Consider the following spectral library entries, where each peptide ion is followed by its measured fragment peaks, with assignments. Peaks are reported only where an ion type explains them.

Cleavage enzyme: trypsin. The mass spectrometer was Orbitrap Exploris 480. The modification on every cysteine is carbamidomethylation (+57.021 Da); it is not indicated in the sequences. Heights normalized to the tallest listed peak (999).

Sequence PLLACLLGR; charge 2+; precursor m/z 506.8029
112.087 18 R-NH3 immonium
133.042 17 C(cam) immonium
157.109 14 y1-H2O
157.133 18 int LA-CO
158.092 20 y1-NH3
175.119 88 y1
183.149 847 a2
185.127 13 int LA
199.181 40 int LL-CO
211.143 542 b2
227.175 29 int LL
232.075 23 int AC
232.140 42 y2
274.122 31 int CL
324.228 110 b3
328.197 21 y3-NH3
345.159 63 int LAC
345.225 37 y3
387.205 16 int CLL
395.265 21 b4
458.311 73 y4
601.316 22 y5-NH3
618.336 212 y5
689.374 624 y6
802.458 999 y7
915.543 390 y8
Certainty: 0.99

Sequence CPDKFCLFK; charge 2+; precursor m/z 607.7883
120.081 764 F immonium
129.102 999 y1-H2O
130.086 559 y1-NH3
133.043 653 a1
147.113 887 y1
230.093 118 a2
244.130 64 int DK
258.090 108 b2
274.121 83 int CL
276.170 94 y2-H2O
294.181 558 y2
308.106 106 int FC
341.181 112 int PDK
373.117 235 b3
404.659 82 b6++
407.264 105 y3
421.189 151 int FCL
479.247 82 y7++
484.188 68 b4-NH3
501.211 101 b4
527.773 426 y8++
567.295 178 y4
598.783 296 precursor-H2O++
599.278 408 precursor-NH3++
630.268 81 b5-H2O
631.254 114 b5-NH3
648.280 180 b5
714.362 407 y5
761.362 98 int PDKFCL
791.287 146 b6-NH3
808.308 155 b6
842.459 289 y6
893.399 68 a7
903.384 70 b7-H2O
904.367 110 b7-NH3
921.392 225 b7
957.485 411 y7
1054.539 236 y8
1068.465 100 b8
Certainty: 0.99